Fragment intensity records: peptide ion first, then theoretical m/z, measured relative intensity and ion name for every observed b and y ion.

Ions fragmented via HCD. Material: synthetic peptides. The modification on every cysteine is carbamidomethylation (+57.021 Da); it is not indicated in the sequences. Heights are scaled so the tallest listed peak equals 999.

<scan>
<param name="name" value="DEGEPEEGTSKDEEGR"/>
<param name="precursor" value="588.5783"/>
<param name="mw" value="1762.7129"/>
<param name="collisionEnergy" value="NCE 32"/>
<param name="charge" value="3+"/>
<mz>175.119 232.140 245.077 302.098 431.141 490.226 554.249 618.771 667.297 760.329 820.380 978.449 1107.491</mz>
<intensity>16 33 256 168 37 62 107 32 999 303 46 62 41</intensity>
<ion>"y1" "y2" "b2" "b3" "b4" "y4" "y10++" "y11++" "y12++" "y14++" "y7" "y9" "y10"</ion>
</scan>

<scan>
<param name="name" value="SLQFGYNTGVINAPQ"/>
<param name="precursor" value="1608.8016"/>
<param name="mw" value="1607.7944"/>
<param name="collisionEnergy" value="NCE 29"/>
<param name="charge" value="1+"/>
<mz>244.129 315.166 329.182 429.209 476.250 533.272 542.293 696.335 698.383 799.431 810.378 911.426 913.474 968.447 1067.516 1076.537 1180.600 1294.643 1365.680</mz>
<intensity>420 60 142 61 66 112 51 254 44 77 151 324 88 183 396 75 239 135 999</intensity>
<ion>"y2" "y3" "b3" "y4" "b4" "b5" "y5" "b6" "y7" "y8" "b7" "b8" "y9" "b9" "b10" "y10" "b11" "b12" "b13"</ion>
</scan>

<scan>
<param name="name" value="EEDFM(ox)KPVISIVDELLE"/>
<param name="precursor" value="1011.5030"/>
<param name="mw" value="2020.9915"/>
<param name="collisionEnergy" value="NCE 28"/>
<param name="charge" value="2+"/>
<mz>148.060 259.092 261.145 374.119 374.229 503.271 596.781 653.323 668.223 702.858 760.371 796.318 824.892 881.434 992.439 1105.523 1192.555 1305.640 1404.708 1519.735 1648.777 1761.862</mz>
<intensity>194 426 659 62 114 101 204 208 124 225 999 128 579 118 132 371 160 213 116 120 101 54</intensity>
<ion>"y1" "b2" "y2" "b3" "y3" "y4" "b10++" "b11++" "b5" "b12++" "b13++" "b6" "b14++" "b15++" "b8" "b9" "b10" "b11" "b12" "b13" "b14" "b15"</ion>
</scan>